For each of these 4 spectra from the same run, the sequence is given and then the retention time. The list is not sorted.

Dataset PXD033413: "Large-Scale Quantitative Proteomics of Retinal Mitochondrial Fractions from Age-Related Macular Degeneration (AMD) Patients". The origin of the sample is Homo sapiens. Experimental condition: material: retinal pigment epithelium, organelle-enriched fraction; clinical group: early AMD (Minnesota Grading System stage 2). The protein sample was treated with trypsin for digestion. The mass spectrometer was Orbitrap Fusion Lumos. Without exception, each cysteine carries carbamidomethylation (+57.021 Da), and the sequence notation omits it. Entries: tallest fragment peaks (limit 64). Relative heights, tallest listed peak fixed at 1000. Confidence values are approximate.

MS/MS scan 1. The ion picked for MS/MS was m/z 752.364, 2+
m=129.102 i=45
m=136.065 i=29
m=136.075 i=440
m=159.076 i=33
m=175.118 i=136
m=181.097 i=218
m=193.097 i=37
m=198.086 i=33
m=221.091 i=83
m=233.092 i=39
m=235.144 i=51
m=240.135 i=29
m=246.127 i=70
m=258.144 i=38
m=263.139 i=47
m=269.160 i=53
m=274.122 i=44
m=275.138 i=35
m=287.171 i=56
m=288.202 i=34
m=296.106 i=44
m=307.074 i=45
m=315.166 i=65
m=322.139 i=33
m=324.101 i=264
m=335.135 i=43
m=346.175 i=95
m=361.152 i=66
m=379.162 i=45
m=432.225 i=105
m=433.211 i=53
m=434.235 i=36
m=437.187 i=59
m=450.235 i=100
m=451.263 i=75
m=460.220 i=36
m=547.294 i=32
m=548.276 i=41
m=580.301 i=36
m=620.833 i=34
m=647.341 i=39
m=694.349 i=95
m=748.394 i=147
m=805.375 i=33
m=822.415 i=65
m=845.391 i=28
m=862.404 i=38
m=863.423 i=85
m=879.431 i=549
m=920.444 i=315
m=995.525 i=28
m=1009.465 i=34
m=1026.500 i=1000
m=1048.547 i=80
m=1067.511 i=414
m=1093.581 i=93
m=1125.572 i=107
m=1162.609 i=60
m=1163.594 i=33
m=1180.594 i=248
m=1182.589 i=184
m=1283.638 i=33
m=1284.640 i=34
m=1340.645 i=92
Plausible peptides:
1. YGTGVFGQNEYLR: 0.99
Labelled peaks: y1 +R at 175.118, y2 +L at 288.202, y3 +Y at 451.263, y4 +E at 580.301, y5 +N at 694.349, y6 +Q at 822.415, y7 +G at 879.431, y8 +F at 1026.500, y9 +V at 1125.572, y10 +G at 1182.589, y11 +T at 1283.638, y12 +G at 1340.645, b2 +YG at 221.091, b3 +T at 322.139, b4 +G at 379.162, y3-NH3 at 434.235, y6-NH3 at 805.375, y7-NH3 at 862.404, y8-NH3 at 1009.465, b4-H2O at 361.152, b5-H2O at 460.220, a2 at 193.097, GT internal at 159.076, TGV-H2O internal at 240.135, TGV internal at 258.144, GTGV internal at 315.166, VFGQ internal at 432.225, imm(Y) at 136.075, y11 iso1 at 1284.640
Elution time: 69.7 minutes

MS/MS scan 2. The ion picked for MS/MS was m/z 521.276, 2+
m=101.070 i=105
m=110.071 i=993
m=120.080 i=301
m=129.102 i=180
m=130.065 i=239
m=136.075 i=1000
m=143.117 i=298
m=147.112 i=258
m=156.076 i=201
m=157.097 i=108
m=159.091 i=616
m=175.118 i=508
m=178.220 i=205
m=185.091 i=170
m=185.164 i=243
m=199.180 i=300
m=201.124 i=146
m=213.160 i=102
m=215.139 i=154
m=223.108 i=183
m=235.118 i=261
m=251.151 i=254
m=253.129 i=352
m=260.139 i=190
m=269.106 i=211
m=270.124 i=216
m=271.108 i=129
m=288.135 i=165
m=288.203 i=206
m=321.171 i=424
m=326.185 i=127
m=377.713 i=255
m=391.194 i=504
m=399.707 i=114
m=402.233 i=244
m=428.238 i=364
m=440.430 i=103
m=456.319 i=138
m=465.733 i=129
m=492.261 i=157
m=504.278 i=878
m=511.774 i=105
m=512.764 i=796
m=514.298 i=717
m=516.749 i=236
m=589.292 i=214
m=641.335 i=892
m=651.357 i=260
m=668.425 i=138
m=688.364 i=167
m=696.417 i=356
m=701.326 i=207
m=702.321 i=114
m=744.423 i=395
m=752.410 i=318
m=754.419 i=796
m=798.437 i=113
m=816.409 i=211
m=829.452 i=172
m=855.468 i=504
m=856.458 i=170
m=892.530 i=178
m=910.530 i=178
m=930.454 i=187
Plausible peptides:
1. WTLHLSER: 0.99
Labelled peaks: y1 +R at 175.118, y3 +SE at 391.194, y4 +L at 504.278, y5 +H at 641.335, y5++ at 321.171, y6 +L at 754.419, y6++ at 377.713, y7 +T at 855.468, y7++ at 428.238, b2 +WT at 288.135, b5 +LHL at 651.357, b5++ at 326.185, b2-H2O at 270.124, a2 at 260.139, parent-NH3++ at 512.764, LS internal at 201.124, TL internal at 215.139, LH internal at 251.151, imm(H) at 110.071, imm(W) at 159.091
Elution time: 48.2 minutes

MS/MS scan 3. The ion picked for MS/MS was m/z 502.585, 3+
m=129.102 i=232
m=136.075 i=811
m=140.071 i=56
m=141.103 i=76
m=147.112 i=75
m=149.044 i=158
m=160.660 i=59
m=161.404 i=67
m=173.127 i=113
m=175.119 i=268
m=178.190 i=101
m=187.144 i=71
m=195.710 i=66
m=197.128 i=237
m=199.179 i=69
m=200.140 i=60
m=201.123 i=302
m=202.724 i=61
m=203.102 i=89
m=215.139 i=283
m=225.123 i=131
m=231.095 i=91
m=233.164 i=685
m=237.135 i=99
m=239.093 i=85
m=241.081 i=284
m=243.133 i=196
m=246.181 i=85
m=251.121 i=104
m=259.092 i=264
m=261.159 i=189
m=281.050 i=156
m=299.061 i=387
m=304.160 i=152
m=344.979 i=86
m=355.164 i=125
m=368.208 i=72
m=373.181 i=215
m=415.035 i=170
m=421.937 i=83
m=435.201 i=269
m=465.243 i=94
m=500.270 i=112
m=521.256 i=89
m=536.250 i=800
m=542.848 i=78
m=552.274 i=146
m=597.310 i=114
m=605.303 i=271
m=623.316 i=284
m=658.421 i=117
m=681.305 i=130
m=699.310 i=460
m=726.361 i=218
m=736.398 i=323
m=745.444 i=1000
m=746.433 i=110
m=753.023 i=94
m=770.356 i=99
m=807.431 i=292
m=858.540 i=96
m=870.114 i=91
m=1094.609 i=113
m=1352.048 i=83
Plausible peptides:
1. DIVHSALAYTMER: 0.99
Labelled peaks: y1 +R at 175.119, y2 +E at 304.160, y3 +M at 435.201, y4 +T at 536.250, y5 +Y at 699.310, y6 +A at 770.356, y9++ +SAL at 521.256, b4 at 465.243, b5 +S at 552.274, b6 +A at 623.316, b7 +L at 736.398, b8 +A at 807.431, y5-H2O at 681.305, b6-H2O at 605.303, a2 at 201.123, imm(Y) at 136.075
Elution time: 92.0 minutes

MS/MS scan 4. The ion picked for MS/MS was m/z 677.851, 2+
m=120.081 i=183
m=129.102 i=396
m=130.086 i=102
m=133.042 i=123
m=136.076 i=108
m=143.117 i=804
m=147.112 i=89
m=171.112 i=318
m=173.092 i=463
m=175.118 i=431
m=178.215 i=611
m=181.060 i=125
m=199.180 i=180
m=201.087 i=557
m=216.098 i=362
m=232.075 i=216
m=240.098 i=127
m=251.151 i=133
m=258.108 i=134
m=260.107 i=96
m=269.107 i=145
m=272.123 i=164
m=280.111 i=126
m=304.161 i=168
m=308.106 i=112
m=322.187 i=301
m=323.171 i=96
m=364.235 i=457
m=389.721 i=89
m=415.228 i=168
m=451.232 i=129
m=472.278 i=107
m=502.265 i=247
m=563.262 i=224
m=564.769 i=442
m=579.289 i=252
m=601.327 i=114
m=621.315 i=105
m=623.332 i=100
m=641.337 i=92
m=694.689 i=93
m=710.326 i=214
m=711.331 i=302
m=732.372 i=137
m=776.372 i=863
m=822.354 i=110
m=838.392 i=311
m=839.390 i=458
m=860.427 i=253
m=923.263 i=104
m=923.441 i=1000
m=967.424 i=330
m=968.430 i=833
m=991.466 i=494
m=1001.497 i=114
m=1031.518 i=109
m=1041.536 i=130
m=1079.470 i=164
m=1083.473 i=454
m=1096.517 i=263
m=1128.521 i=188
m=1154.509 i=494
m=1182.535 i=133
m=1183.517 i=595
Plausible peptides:
1. LLHMQMVSGPNK: 0.99
Labelled peaks: y1 +K at 147.112, y4 +GPN at 415.228, y5 +S at 502.265, y6 +V at 601.327, y7 +M at 732.372, y8 +Q at 860.427, y9 +M at 991.466, y10 +H at 1128.521, y10++ at 564.769, y11++ +L at 621.315, b3 +LLH at 364.235, b5 +MQ at 623.332, y1-H2O at 129.102, y1-NH3 at 130.086, b8-NH3 at 923.441, a2 at 199.180
Likely also present: GISQEQMQEFR (2+, m/z 676.82): b2 at 171.112, y1 at 175.118, y2 at 322.187, y3 at 451.232, y4 at 579.289, y5 at 710.326, y6 at 838.392, y7 at 967.424
Elution time: 43.1 minutes